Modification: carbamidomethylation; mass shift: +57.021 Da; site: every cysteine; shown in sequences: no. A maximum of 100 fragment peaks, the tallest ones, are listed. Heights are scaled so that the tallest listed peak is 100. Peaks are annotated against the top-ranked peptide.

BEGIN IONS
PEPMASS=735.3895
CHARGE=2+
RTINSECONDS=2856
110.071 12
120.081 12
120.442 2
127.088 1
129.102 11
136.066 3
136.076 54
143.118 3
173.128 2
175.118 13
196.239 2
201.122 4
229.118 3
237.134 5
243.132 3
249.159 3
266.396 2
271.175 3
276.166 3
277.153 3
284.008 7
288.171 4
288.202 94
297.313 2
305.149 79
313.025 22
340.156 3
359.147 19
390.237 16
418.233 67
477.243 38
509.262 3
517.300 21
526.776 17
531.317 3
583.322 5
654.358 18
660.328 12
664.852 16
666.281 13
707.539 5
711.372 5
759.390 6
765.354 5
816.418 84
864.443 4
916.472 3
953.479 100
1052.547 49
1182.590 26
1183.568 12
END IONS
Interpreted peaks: y1+ 175.118 | y2+ 288.202 | y5+ 660.328 | y6+ 759.390 | y7+ 816.418 | y8+ 953.479 | y8++ 477.243 | y9+ 1052.547 | y9++ 526.776 | y10++ 583.322 | y11++ 664.852 | b2+ 305.149 | b3+ 418.233 | b4+ 517.300 | b5+ 654.358 | b6+ 711.372 | y2-NH3+ 271.175 | a2+ 277.153 | a3+ 390.237 | internal DL-CO 201.122 | internal DL 229.118 | internal VH 237.134 | immonium H 110.071 | immonium Y 136.076
Peptide candidates:
- (ac)-VYIVHGVQEDLR: 0.99
Modified residues: acetylation on the N-terminus; Chemical formula: C66H104N18O20; Monoisotopic mass: 1468.7674 Da; Precursor mass error: -2.0 ppm; Share of listed intensity explained: 80%; Taxon: Homo sapiens; Measured neutral mass: 1468.764 Da; Order taken from the database: Q8-D10

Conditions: The biological material was derived from Homo sapiens. Enzyme used for proteolysis: trypsin. Fragmentation type: HCD.